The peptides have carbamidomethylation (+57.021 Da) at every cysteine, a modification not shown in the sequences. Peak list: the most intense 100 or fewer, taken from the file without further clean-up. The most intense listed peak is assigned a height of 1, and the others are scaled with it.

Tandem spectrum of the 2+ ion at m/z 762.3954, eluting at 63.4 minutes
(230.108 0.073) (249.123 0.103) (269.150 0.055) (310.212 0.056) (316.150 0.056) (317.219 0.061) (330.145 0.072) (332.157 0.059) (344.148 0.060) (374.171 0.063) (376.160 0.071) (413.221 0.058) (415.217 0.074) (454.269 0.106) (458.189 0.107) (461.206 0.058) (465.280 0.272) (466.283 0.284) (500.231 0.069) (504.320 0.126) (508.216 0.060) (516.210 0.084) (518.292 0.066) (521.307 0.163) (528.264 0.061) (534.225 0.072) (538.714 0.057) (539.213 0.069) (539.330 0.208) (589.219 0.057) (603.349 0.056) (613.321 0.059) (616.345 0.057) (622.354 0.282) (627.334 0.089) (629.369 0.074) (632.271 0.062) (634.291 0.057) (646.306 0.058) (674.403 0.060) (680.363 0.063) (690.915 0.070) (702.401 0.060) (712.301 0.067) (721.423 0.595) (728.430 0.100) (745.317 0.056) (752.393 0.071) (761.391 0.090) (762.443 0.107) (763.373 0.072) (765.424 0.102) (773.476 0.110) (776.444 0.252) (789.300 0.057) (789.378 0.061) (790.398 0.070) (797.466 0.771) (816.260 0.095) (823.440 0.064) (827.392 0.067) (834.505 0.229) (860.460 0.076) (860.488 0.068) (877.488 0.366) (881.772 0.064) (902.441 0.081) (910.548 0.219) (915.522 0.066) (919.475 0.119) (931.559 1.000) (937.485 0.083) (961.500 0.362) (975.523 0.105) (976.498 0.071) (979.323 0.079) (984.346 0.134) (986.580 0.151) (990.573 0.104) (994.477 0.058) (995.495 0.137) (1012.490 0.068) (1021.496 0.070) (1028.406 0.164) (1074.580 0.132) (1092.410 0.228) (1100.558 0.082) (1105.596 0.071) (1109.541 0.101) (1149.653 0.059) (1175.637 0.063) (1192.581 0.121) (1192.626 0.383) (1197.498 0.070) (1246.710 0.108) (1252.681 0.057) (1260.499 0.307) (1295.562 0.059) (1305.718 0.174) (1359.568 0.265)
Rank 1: SMLSDLTFNNILR (prob. 45%); alternatively SMLSDLTFNNIIR (prob. 45%)
I/L variants: identical fragment masses.
Precursor neutral mass: 1522.776 Da
Fragment assignments, taking the likeliest candidate:
| m/z | ion |
|---|---|
| 332.157 | b3 |
| 516.210 | b5-H2O |
| 534.225 | b5 |
| 629.369 | y5 |
| 776.444 | y6 |
| 860.460 | y7-NH3 |
| 877.488 | y7 |
| 990.573 | y8 |
| 1105.596 | y9 |
| 1192.626 | y10 |
| 1305.718 | y11 |

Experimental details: The sample analysed here came from Arabidopsis thaliana. Experimental condition: extract: IgG bead affinity purification, in-gel tryptic digest. Protease for the digest: trypsin. The experiment used maXis as its mass spectrometer.